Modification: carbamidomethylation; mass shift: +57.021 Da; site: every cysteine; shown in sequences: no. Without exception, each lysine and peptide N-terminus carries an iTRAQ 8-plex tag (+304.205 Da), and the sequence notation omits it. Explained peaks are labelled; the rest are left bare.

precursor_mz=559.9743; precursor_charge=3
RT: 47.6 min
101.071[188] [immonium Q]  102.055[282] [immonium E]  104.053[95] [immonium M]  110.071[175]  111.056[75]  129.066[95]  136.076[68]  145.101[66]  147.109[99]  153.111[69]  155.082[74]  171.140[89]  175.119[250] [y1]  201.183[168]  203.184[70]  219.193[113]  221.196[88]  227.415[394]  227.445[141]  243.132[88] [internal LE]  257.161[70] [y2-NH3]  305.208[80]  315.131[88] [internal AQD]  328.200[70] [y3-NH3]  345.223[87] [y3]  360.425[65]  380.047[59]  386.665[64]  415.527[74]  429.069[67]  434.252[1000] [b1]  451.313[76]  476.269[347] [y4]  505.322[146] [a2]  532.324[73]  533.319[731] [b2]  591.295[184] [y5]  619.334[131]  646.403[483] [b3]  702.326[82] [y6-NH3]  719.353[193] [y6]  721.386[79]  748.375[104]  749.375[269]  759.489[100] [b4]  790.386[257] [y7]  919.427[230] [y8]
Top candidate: EVLLEAQDMAVR
P(correct): 0.99
Calculated mass: 1676.9074 Da
Precursor error: -3.8 ppm
Share of listed intensity explained: 63%
Backbone bonds with an ion: 10 of 11
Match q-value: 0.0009
Observed mass: 1676.901 Da

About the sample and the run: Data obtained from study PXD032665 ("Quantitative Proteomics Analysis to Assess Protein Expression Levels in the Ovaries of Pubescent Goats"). Sample: Capra hircus. Sample details: strain: Anhui white goat; material: ovary; itraq mix: prepubertal and pubertal ovaries. Proteolysis was carried out with trypsin. Data acquired on Q Exactive HF.